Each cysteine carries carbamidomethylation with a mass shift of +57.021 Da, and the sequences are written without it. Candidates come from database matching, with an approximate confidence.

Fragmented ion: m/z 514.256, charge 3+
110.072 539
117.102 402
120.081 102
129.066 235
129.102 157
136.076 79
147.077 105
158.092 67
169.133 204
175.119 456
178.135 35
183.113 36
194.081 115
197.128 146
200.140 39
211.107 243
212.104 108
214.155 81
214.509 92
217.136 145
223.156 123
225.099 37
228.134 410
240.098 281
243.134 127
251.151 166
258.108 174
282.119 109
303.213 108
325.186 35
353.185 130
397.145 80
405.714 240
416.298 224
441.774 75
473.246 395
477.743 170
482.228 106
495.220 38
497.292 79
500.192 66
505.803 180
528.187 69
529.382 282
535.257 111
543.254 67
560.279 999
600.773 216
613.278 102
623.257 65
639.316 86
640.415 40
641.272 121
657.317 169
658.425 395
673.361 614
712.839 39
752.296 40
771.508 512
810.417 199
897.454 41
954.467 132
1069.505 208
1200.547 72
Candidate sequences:
#1 VQLMDGSHISPNSR: 99%
Calculated monoisotopic mass: 1539.7464 Da
Explained intensity: 53%
Cleavages seen: 10 of 13
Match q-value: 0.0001
Protein: Metalloendopeptidase (DPMN_150155, A0A9D4FH62)
Organism: Dreissena polymorpha
Observed mass: 1539.746 Da
Residues the ladder does not order: V1-Q2, P11-S13
Matched peaks: 175.12 is y1; 473.25 is y4; 560.28 is y5; 673.36 is y6; 810.42 is y7; 405.71 is y7(2+); 897.45 is y8; 954.47 is y9; 477.74 is y9(2+); 1069.51 is y10; 535.26 is y10(2+); 1200.55 is y11; 600.77 is y11(2+); 657.32 is y12(2+); 228.13 is b2; 158.09 is y1-NH3; 543.25 is y5-NH3; 712.84 is y13-NH3(2+); 211.11 is b2-NH3; 200.14 is a2; 212.10 is int(PN); 223.16 is int(HI-CO); 225.10 is int(SH); 251.15 is int(HI); 282.12 is int(GSH); 397.15 is int(DGSH); 110.07 is H immonium

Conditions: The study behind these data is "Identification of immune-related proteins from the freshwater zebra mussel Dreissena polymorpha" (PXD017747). organism=Dreissena polymorpha. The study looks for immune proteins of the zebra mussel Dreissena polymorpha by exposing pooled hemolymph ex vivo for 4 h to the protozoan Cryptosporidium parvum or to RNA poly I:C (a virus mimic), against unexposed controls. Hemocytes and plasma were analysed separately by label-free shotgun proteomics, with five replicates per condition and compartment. Protease: trypsin. Instrument of acquisition: Q Exactive HF.